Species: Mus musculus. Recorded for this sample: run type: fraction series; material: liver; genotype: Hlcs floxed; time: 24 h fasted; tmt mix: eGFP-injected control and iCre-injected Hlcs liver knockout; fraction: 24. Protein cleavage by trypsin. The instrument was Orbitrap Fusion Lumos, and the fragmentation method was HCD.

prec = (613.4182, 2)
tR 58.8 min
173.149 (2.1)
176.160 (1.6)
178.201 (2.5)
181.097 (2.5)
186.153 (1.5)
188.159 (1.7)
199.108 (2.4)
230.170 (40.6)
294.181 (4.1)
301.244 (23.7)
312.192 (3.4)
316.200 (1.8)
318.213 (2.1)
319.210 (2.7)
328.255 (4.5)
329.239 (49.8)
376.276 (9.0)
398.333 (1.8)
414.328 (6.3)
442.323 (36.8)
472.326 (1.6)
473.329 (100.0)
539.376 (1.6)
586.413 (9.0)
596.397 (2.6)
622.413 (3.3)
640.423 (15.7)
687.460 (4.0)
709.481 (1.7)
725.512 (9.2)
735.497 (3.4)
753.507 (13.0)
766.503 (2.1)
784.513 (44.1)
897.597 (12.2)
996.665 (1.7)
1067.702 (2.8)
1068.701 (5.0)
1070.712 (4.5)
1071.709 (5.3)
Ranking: {"[TMT6plex]-VLPTIPK[TMT6plex]": "secure, 99%"}
PTMs: a TMT 6/10/11-plex tag on the N-terminus and a TMT 6/10/11-plex tag on K7
Calculated mass: 1224.8211 Da
Mass error: +0.6 ppm
Bond coverage: 6 of 6
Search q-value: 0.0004
Protein match: Coatomer subunit beta' (Copb2, O55029)
Location: 609-615
Taxon: Mus musculus
Neutral mass: 1224.822 Da
Order taken from the database: none
Ion assignments:
181.097 → internal-PT-H2O
199.108 → internal-PT
230.170 → cleaved tag
294.181 → internal-LPT-H2O
301.244 → a1
312.192 → internal-LPT
329.239 → b1
376.276 → y1
414.328 → a2
442.323 → b2
473.329 → y2
539.376 → b3
586.413 → y3
622.413 → b4-H2O
640.423 → b4
687.460 → y4
725.512 → a5
735.497 → b5-H2O
753.507 → b5
766.503 → y5-H2O
784.513 → y5
897.597 → y6